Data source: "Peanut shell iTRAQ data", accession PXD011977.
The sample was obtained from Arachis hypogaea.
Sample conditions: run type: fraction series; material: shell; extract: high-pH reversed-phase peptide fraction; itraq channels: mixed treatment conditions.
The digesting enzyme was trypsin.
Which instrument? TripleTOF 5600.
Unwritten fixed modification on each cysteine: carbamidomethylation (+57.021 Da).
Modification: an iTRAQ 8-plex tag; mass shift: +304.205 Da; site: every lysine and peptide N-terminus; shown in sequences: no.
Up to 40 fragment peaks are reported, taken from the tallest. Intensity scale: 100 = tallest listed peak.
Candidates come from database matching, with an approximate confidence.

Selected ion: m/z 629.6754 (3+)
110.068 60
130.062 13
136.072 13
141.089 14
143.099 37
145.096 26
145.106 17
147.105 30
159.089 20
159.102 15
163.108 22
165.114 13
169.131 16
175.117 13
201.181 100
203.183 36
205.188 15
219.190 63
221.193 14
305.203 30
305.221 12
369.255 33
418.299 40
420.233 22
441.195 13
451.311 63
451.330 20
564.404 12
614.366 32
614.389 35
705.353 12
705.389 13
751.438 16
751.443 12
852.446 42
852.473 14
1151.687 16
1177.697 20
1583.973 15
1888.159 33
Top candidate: LFDGDVGQHYK
Est. probability: 99%
Chemical formula: C72[13C]14H131N21[15N]2O24 | Calculated monoisotopic mass: 1886.0148 Da | Error: -5.5 ppm | Matched intensity: 19% | Taxon: Arachis hypogaea
Assignments:
110.068 60 none
130.062 13 none
136.072 13 none
141.089 14 none
143.099 37 none
145.096 26 none
145.106 17 none
147.105 30 none
159.089 20 none
159.102 15 none
163.108 22 none
165.114 13 none
169.131 16 none
175.117 13 none
201.181 100 none
203.183 36 none
205.188 15 none
219.190 63 none
221.193 14 none
305.203 30 none
305.221 12 none
369.255 33 none
418.299 40 b1
420.233 22 none
441.195 13 none
451.311 63 y1
451.330 20 none
564.404 12 none
614.366 32 none
614.389 35 y2
705.353 12 none
705.389 13 none
751.438 16 y3
751.443 12 none
852.446 42 b5
852.473 14 none
1151.687 16 none
1177.697 20 none
1583.973 15 none
1888.159 33 none